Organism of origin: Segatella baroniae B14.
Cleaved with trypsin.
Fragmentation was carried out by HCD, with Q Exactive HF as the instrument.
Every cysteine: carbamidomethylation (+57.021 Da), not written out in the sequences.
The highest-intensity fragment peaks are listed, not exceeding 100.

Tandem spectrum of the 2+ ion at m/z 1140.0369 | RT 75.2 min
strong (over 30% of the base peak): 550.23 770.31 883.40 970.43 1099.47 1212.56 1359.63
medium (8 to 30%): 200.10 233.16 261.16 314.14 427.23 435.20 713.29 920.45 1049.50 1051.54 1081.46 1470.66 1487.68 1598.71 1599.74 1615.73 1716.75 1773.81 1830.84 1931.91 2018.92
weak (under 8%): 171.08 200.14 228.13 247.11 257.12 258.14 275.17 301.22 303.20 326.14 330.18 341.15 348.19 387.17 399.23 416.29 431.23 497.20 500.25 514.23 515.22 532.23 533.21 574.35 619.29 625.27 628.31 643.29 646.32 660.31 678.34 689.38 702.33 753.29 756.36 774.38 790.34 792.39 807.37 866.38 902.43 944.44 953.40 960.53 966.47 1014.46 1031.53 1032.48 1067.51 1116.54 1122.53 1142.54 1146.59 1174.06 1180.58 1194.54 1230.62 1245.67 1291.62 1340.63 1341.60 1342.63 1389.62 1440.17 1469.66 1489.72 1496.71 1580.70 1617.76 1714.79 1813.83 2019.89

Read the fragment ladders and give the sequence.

Converting the precursor at m/z 1140.0369 (2+) to neutral mass gives 2278.059 Da.

y fragments, read from the C-terminus, starting with one water and one proton (19.018):
y2 275.17: +256.15 = a gap, perhaps K + Q
y3 435.20: +160.03 = C(+57.02)
y4 550.23: +115.03 = D
y5 713.29: +163.06 = Y
y6 770.31: +57.02 = G
y7 883.40: +113.09 = L/I
y8 970.43: +87.03 = S
y9 1099.47: +129.04 = E
y10 1212.56: +113.09 = L/I
y11 1359.63: +147.07 = F
y12 1487.68: +128.05 = Q
y13 1615.73: +128.05 = Q
y15 1773.81: +158.08 = a gap, perhaps A + S, or G + T
y16 1830.84: +57.03 = G
y18 2018.92: +188.08 = a gap, perhaps G + M, or S + T
Mass difference, last y ion to MH+: 260.15 = a gap, perhaps F + L/I

The b series goes from the N-terminus, and its starting value is a proton (1.007):
b2 261.16: +260.15 = a gap, perhaps F + L/I
b3 348.19: +87.03 = S
b(n) 792.39: +444.20 = a gap of unknown composition
b(n) 920.45: +128.06 = Q
b(n) 1067.51: +147.06 = F

The complement of y 1830.84 lies 101.04 from b 348.19: T

Combined: [260.15 Da]STG[158.08 Da]QQFLESLGYDC[256.15 Da]. These steps give only the mass of each gap. L stands for leucine or isoleucine, which have the same mass.

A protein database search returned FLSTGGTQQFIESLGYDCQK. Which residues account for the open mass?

Gap 260.15 -> FL (260.152)
Gap 158.08 -> GT (158.069)
Gap 256.15 -> QK (256.154)
Whole peptide: calculated 2278.058 Da, measured 2278.059.

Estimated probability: 0.99
Peak labels: 233.16: a2, 257.12: internal QQ, 258.14: y2-NH3, 261.16: b2, 275.17: y2, 330.18: b3-H2O, 348.19: b3, 431.23: b4-H2O, 435.20: y3, 533.21: y4-NH3, 550.23: y4, 646.32: b7-H2O, 713.29: y5, 753.29: y6-NH3, 770.31: y6, 774.38: b8-H2O, 792.39: b8, 883.40: y7, 902.43: b9-H2O, 920.45: b9, 953.40: y8-NH3, 970.43: y8, 1049.50: b10-H2O, 1067.51: b10, 1081.46: y9-H2O, 1099.47: y9, 1194.54: y10-H2O, 1212.56: y10, 1291.62: b12-H2O, 1359.63: y11, 1470.66: y12-NH3, 1487.68: y12, 1598.71: y13-NH3, 1615.73: y13, 1773.81: y15, 1830.84: y16, 2018.92: y18
Another precursor seems to contribute: AQNLIAEGYINGQDWKQEDVDAGTIDASLVGK/3 at m/z 1140.23, with 200.10: b2, 303.20: y3, 314.14: b3, 416.29: y4, 574.35: y6, 689.38: y7, 1245.67: y13